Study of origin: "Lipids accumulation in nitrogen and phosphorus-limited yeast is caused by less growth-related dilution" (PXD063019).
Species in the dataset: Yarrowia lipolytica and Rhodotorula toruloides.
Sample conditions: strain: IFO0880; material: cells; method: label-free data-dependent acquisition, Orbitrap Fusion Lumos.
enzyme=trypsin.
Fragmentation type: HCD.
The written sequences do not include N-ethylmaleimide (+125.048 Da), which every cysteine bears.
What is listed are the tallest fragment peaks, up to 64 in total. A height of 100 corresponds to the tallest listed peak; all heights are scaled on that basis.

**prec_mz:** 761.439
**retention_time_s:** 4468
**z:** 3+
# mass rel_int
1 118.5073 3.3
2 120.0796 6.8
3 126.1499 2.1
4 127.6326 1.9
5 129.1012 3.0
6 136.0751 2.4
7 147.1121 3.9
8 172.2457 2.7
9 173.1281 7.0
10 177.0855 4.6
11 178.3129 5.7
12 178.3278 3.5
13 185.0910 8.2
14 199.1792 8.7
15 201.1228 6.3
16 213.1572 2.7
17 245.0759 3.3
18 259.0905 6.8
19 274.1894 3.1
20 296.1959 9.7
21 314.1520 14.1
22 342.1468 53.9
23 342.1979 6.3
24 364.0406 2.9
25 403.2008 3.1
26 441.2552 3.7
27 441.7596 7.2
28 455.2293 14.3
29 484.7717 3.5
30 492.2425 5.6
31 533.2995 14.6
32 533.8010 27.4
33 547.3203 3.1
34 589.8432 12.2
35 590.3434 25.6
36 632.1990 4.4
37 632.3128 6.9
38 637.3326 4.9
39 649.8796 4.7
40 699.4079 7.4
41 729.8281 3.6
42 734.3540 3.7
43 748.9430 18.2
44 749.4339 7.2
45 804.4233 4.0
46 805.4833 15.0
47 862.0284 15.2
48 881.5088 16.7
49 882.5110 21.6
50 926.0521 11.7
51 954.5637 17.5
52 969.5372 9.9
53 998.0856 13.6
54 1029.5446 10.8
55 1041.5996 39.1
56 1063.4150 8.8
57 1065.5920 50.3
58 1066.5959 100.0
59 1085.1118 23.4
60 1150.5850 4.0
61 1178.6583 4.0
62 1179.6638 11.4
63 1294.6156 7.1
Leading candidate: LSSSGQLIVVANRLPVTITADK (99%)
Explained intensity: 26%
Cleavages seen: 11 of 21
Precursor neutral mass: 2281.295 Da
Order taken from the database: A11-D21
Annotated peaks: y1 +K 147.1121 | y12++ 649.8796 | y13++ +V 699.4079 | y14++ +V 748.9430 | y15++ +I 805.4833 | y16++ +L 862.0284 | y17++ +Q 926.0521 | y18++ +G 954.5637 | y19++ +S 998.0856 | y20++ +S 1041.5996 | y21++ +S 1085.1118 | b2 +LS 201.1228 | y1-H2O 129.1012 | a2 173.1281 | internal VANR 441.2552